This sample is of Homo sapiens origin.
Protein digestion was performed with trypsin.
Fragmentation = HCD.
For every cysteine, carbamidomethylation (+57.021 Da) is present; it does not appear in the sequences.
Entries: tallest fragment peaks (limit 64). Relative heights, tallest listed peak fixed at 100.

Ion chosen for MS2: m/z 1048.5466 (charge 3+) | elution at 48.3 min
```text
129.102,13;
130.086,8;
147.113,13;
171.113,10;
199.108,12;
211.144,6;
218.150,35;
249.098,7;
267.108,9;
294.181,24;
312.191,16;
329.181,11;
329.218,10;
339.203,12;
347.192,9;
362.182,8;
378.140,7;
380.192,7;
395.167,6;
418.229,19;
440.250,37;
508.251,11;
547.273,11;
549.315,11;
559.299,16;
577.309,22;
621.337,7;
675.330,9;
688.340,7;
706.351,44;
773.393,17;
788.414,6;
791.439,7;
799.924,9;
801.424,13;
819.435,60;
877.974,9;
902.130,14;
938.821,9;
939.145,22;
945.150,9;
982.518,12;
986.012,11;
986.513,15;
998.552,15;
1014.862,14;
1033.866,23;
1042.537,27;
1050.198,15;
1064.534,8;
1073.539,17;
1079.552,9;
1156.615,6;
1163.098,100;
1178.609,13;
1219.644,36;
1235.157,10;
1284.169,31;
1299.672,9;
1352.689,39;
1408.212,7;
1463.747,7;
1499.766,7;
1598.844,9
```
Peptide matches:
1) TPLQHELPAWSERPPTFGTPLLQEAQ[+0.9840]AK (confidence 0.99)
Molecular formula: C143H219N37O43
Error: +2.9 ppm
Explained intensity: 85%
From protein: 5'-nucleotidase domain-containing protein 3 (NT5DC3, Q86UY8)
Location: 521-548
Protein's organism: Homo sapiens
Measured neutral mass: 3142.618 Da
Residues the ladder does not order: P8-W10, S11-E12, P14-F17, G18-T19, P20-L21
Assigned peaks:
```text
129.102,13 <y1-H2O>;
130.086,8 <y1-NH3>;
147.113,13 <y1>;
171.113,10 <a2>;
199.108,12 <b2>;
211.144,6 <int. PL>;
218.150,35 <y2>;
249.098,7 <int. HE-H2O>;
267.108,9 <int. HE>;
294.181,24 <b3-H2O>;
312.191,16 <b3>;
329.181,11 <y3-H2O>;
329.218,10 <?>;
339.203,12 <int. PLQ>;
347.192,9 <y3>;
362.182,8 <int. HEL-H2O>;
378.140,7 <?>;
380.192,7 <int. HEL>;
395.167,6 <int. QHE>;
418.229,19 <y4>;
440.250,37 <b4>;
508.251,11 <int. LQHE>;
547.273,11 <y5>;
549.315,11 <a5>;
559.299,16 <b5-H2O>;
577.309,22 <b5>;
621.337,7 <?>;
675.330,9 <y6>;
688.340,7 <b6-H2O>;
706.351,44 <b6>;
773.393,17 <b13++>;
788.414,6 <y7>;
791.439,7 <a7>;
799.924,9 <y15++>;
801.424,13 <b7-H2O>;
819.435,60 <b7>;
877.974,9 <y16++>;
902.130,14 <?>;
938.821,9 <?>;
939.145,22 <?>;
945.150,9 <?>;
982.518,12 <?>;
986.012,11 <y18++>;
986.513,15 <y18++ 13C>;
998.552,15 <y9>;
1014.862,14 <y27+++>;
1033.866,23 <?>;
1042.537,27 <precursor-H2O+++>;
1050.198,15 <?>;
1064.534,8 <b19-H2O++>;
1073.539,17 <b19++>;
1079.552,9 <?>;
1156.615,6 <y11>;
1163.098,100 <y21++>;
1178.609,13 <b21++>;
1219.644,36 <y22++>;
1235.157,10 <b22++>;
1284.169,31 <y23++>;
1299.672,9 <?>;
1352.689,39 <y24++>;
1408.212,7 <y25-NH3++>;
1463.747,7 <b26++>;
1499.766,7 <?>;
1598.844,9 <y15>
```